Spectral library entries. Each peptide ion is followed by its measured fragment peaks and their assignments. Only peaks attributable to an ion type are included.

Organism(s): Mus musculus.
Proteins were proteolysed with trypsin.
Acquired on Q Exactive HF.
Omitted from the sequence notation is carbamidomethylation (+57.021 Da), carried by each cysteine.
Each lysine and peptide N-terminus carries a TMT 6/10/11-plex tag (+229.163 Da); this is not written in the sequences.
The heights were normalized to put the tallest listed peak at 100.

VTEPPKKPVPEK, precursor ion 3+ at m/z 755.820
'230.170','100' intact tag
'301.244','18' a1
'329.239','21' b1
'376.276','26' y1
'430.287','14' b2
'455.318','3' int. PK
'487.309','2' y2-H2O
'505.319','3' y2
'531.335','11' a3
'541.319','3' b3-H2O
'552.371','3' int. PPK
'555.851','2' b6++
'559.330','27' b3
'569.710','4' y9+++
'602.372','47' y3
'656.379','3' b4
'701.442','3' y4
'734.479','9' b7++
'798.494','18' y5
'805.535','5' y8++
'806.036','5' y8++ M+1
'832.541','4' b9++
'854.062','22' y9++
'909.635','4' int. PPKK
'1105.755','3' int. PPKKPV
'1110.698','2' b6
'1155.755','2' y6
Est. probability: 0.99

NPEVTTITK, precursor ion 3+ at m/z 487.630
'102.056','5' imm. E
'187.144','13' int. TI-CO
'199.108','5' int. PE-CO
'215.139','4' int. TI
'227.103','6' int. PE
'230.170','53' intact tag
'316.219','8' a1
'344.213','86' b1
'376.276','56' y1
'388.240','5' y5-NH3++
'441.266','6' b2
'459.314','3' y2-H2O
'477.324','93' y2
'542.314','20' a3
'570.309','100' b3
'590.408','20' y3
'641.383','10' a4
'669.378','25' b4
'691.456','9' y4
'752.415','14' b5-H2O
'770.425','7' b5
'792.503','4' y5
'853.463','8' b6-H2O
'871.476','3' b6
Est. probability: 0.99

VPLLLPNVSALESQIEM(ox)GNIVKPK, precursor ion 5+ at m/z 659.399
'101.072','8' imm. Q
'102.056','8' imm. E
'184.108','6' int. PN-CO
'211.144','7' int. PL
'212.103','57' int. PN
'215.140','4' int. LE-CO
'216.099','13' int. SQ
'230.171','54' intact tag
'243.135','9' int. LE
'272.162','4' int. SAL
'301.244','20' a1
'311.172','22' int. PNV
'324.229','7' int. PLL
'329.239','64' b1
'376.276','25' y1
'398.205','6' int. PNVS
'415.798','19' y3++
'426.291','6' b2
'455.319','10' y2-H2O
'457.335','5' int. VK
'465.332','29' y4++
'469.242','8' int. PNVSA
'473.329','67' y2
'511.382','8' a3
'521.874','14' y5++
'539.377','59' b3
'578.897','10' y6++
'582.326','9' int. PNVSAL
'607.407','34' y7++
'624.467','12' a4
'648.925','24' y8-CH4SO++
'652.461','100' b4
'680.924','13' y8++
'713.446','26' y9-CH4SO++
'737.548','5' a5
'745.448','14' y9++
'765.546','74' b5
'769.990','13' y10-CH4SO++
'801.990','5' y10++
'802.489','6' y10++ M+1
'830.588','10' y3
'929.657','10' y4
'976.641','6' b7
Est. probability: 0.99

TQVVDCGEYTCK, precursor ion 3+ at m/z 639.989
'101.072','6' imm. Q
'102.056','13' imm. E
'133.043','19' imm. C(cam)
'136.076','91' imm. Y
'159.077','4' int. GE-CO
'187.072','7' int. GE
'215.103','7' int. VD
'218.060','5' int. CG
'230.170','64' intact tag
'237.123','7' int. YT-CO
'247.108','5' int. YT-H2O
'265.119','6' int. YT
'268.657','6' y2++
'276.065','7' int. DC
'303.223','5' a1
'331.218','22' b1
'347.102','6' int. CGE
'376.276','59' y1
'431.282','8' a2
'441.267','7' b2-H2O
'459.277','89' b2
'530.351','34' a3
'536.307','70' y2
'558.346','100' b3
'629.423','6' a4
'637.355','54' y3
'657.418','32' b4
'772.441','49' b5
'782.408','4' y4-H2O
'800.419','21' y4
'904.474','8' a6
'932.471','12' b6
'989.492','17' b7
'1090.540','10' a8
'1118.535','14' b8
Est. probability: 0.99

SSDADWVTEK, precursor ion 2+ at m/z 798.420
'159.092','5' imm. W
'230.171','100' intact tag
'289.208','7' a1
'317.202','10' b1
'376.239','2' a2
'376.276','35' y1
'404.232','6' b2
'501.251','2' b3-H2O
'505.319','12' y2
'519.262','38' b3
'590.300','5' b4
'606.367','23' y3
'687.315','4' b5-H2O
'705.327','73' b5
'705.430','10' y4
'789.417','3' parent-H2O++
'863.411','7' a6
'891.405','19' b6
'891.515','15' y5
'962.481','3' a7
'990.474','11' b7
'1006.541','3' y6
'1073.507','2' b8-H2O
'1077.574','4' y7
'1220.561','2' b9
Est. probability: 0.99

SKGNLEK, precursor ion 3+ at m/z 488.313
'102.056','4' imm. E
'230.171','100' intact tag
'289.208','7' a1
'317.202','10' b1
'376.276','32' y1
'423.266','19' b4++
'505.320','20' y2
'544.330','10' b6++
'618.403','9' y3
'732.450','3' y4
'789.470','15' y5
'845.526','6' b4
'1087.650','2' b6
Est. probability: 0.99